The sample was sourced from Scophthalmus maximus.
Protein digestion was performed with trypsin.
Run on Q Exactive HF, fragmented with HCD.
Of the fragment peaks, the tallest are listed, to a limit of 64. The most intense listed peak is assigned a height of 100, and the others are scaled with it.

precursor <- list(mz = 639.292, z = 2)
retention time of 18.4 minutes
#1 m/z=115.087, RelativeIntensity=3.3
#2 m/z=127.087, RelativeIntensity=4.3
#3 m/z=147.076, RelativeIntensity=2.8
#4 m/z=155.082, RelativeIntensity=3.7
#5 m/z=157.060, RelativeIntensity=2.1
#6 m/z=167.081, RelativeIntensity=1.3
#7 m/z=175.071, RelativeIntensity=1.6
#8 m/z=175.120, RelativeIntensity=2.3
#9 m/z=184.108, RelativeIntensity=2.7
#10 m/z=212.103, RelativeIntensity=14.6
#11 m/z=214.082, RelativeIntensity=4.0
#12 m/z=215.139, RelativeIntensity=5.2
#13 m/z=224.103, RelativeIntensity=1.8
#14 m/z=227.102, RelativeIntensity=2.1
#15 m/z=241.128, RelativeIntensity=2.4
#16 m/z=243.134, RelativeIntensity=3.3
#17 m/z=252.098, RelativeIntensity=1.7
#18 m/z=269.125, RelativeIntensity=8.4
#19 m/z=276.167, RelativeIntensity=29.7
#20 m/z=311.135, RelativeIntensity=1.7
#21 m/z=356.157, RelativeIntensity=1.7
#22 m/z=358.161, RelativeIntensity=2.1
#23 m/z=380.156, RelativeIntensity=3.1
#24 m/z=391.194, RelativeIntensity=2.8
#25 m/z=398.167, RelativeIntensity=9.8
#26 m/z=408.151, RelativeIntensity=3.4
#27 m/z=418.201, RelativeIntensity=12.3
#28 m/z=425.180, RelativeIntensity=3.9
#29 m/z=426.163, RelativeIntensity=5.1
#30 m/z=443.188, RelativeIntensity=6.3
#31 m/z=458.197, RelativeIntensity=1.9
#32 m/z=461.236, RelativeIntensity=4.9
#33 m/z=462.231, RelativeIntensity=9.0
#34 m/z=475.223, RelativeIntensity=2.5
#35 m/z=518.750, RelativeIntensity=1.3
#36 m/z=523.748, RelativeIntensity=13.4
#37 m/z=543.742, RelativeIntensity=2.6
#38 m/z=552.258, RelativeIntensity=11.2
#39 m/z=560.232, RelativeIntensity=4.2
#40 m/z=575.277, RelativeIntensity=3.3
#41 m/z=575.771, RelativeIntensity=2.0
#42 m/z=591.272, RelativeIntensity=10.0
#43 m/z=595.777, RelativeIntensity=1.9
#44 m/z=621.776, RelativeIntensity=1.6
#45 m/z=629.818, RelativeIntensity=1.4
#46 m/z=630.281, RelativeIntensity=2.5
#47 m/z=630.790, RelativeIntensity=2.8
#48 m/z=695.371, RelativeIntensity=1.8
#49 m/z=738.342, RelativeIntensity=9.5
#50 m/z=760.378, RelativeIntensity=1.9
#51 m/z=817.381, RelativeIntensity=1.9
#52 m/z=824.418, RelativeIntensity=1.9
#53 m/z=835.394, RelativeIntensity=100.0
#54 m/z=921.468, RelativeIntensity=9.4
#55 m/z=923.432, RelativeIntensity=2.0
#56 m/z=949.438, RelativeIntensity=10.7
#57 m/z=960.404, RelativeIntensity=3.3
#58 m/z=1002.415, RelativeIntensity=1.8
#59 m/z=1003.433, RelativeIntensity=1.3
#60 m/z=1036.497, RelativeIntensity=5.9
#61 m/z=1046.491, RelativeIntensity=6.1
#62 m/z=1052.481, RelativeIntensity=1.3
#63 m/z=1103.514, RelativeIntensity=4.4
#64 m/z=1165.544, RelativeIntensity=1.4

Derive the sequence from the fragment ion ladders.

The 2+ precursor ion, m/z 639.292, has neutral mass 1276.569 Da.

y fragments, read from the C-terminus, starting with one water and one proton (19.018):
y1 175.120: +156.102 = R
y2 276.167: +101.047 = T
y3 391.194: +115.027 = D
y4 462.231: +71.037 = A
y5 591.272: +129.041 = E
y6 738.342: +147.070 = F
y7 835.394: +97.052 = P
y8 949.438: +114.044 = N
y9 1046.491: +97.053 = P
y10 1103.514: +57.023 = G
MH+ minus the last y ion: 174.06 = possibly S + S

b series, read from the N-terminus, starting from a proton (1.007):
b2 175.071: +174.064 = possibly S + S
b ion 443.188: +268.117 = a gap, perhaps H + M
b ion 1002.415: +559.227 = unidentified residues
From the last b ion to the whole peptide (MH+ - H2O): 257.15 = a gap, perhaps E + K, or R + T

Together the steps give [gap 174.064]GPNPFEADTR, with each open stretch written as its mass.

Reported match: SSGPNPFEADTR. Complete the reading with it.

174.064 Da is SS, whose residues add up to 174.064.
The whole peptide comes to 1276.568 Da, against 1276.569 measured.

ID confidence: almost certain, 99%
Peak annotations:
m/z 175.120: y1
m/z 276.167: y2
m/z 391.194: y3
m/z 462.231: y4
m/z 591.272: y5
m/z 738.342: y6
m/z 835.394: y7
m/z 418.201: y7++
m/z 949.438: y8
m/z 475.223: y8++
m/z 1046.491: y9
m/z 523.748: y9++
m/z 1103.514: y10
m/z 552.258: y10++
m/z 595.777: y11++
m/z 175.071: b2
m/z 443.188: b5
m/z 1002.415: b10
m/z 817.381: y7-H2O
m/z 543.742: y10-NH3++
m/z 157.060: b2-H2O
m/z 214.082: b3-H2O
m/z 311.135: b4-H2O
m/z 425.180: b5-H2O
m/z 426.163: b5-NH3
m/z 147.076: a2
m/z 630.281: prec-H2O++
m/z 127.087: internal GP-CO
m/z 155.082: internal GP
m/z 184.108: internal PN-CO
m/z 212.103: internal PN
m/z 269.125: internal GPN
m/z 356.157: internal SGPN
m/z 560.232: internal PFEAD
Probably co-isolated: LEDPEGNTLYK [z=2] - b2 243.134, b3 358.161, y6 695.371, y7 824.418, y8 921.468, y9 1036.497, y10 1165.544